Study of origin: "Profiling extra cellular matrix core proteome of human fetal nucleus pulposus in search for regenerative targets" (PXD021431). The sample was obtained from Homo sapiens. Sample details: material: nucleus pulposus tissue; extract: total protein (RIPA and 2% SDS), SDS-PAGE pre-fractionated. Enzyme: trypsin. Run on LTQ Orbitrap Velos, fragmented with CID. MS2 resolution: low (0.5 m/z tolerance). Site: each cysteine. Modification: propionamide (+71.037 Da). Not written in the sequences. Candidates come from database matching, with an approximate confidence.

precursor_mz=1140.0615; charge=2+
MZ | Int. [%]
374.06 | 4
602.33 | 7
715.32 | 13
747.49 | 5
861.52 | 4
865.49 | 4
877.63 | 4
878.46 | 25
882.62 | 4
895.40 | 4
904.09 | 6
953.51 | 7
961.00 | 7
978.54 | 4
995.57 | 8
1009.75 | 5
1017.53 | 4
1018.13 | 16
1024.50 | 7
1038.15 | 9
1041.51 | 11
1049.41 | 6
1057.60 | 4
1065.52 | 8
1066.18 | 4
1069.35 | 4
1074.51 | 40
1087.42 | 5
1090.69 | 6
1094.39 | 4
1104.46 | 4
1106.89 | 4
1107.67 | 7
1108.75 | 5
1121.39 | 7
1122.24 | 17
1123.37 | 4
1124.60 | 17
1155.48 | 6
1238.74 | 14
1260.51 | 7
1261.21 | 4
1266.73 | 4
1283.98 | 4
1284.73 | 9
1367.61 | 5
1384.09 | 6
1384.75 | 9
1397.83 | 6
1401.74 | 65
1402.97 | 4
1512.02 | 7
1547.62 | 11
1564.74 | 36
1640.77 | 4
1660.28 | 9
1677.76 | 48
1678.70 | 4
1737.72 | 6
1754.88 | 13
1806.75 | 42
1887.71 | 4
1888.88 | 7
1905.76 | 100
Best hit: NIPTVNENLENYYLEVNQL
Certainty: 99%
PTMs: none
Precursor mass error: -1.4 ppm
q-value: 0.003
Protein: Lumican (LUM, P51884)
Residues: 268-286
Neutral mass: 2278.108 Da
Termini: one end was not made by the enzyme
Stretches of unproven order: N1-V5, E7-N8, N17-L19
Explained peaks: 374.06 [y3]; 602.33 [y5]; 715.32 [y6]; 878.46 [y7]; 1041.51 [y8]; 1155.48 [y9]; 1284.73 [y10]; 1397.83 [y11]; 1640.77 [y13]; 1754.88 [y14]; 882.62 [b8]; 995.57 [b9]; 1124.60 [b10]; 1238.74 [b11]; 1401.74 [b12]; 1564.74 [b13]; 1677.76 [b14]; 1806.75 [b15]; 1905.76 [b16]; 861.52 [y7-17]; 1024.50 [y8-17]; 1266.73 [y10-18]; 1737.72 [y14-17]; 865.49 [b8-17]; 978.54 [b9-17]; 1107.67 [b10-17]; 1384.75 [b12-17]; 1547.62 [b13-17]; 1888.88 [b16-17]; 1108.75 [b10-17 isotope]; 1678.70 [b14 isotope]